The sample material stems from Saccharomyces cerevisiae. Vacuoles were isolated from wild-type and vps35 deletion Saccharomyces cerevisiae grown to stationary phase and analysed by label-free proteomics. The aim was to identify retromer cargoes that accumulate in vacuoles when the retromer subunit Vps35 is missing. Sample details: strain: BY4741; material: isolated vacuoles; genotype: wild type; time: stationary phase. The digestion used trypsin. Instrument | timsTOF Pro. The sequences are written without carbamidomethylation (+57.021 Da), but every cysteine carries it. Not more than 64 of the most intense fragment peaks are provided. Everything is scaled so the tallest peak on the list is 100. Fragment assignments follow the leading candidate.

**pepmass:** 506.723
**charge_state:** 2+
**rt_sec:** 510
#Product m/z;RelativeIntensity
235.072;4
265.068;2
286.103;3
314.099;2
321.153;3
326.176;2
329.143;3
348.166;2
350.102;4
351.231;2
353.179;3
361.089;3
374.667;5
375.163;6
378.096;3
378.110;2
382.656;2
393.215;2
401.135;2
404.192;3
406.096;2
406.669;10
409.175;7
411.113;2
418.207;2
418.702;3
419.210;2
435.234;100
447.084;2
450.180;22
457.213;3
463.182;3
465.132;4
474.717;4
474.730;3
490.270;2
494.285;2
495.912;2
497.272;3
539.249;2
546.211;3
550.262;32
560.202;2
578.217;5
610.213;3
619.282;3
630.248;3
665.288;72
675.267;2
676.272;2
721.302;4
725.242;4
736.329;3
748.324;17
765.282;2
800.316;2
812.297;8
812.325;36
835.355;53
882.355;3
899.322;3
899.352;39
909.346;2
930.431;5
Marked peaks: [(321.153, "y2-NH3+"), (350.102, "int. SM(ox)D"), (374.667, "y6-CH4SO++"), (378.096, "int. M(ox)DD"), (406.669, "y6++"), (418.207, "y3-NH3+"), (435.234, "y3+"), (450.180, "y7++"), (463.182, "b4+"), (465.132, "int. SM(ox)DD"), (550.262, "y4+"), (560.202, "b5-H2O+"), (578.217, "b5+"), (665.288, "y5+"), (675.267, "b6+"), (748.324, "y6-CH4SO+"), (812.325, "y6+"), (835.355, "y7-CH4SO+"), (899.352, "y7+")]
ID: LSM(ox)DDPYR [very high, 99%]
Elemental formula: C42H65N11O16S
Matched intensity: 75%
From protein: Putative metabolite transport protein YDL199C (YDL199C, Q12407)
Position in protein: 89-96
Species: Saccharomyces cerevisiae
Residues whose order the peaks leave open: Y7-R8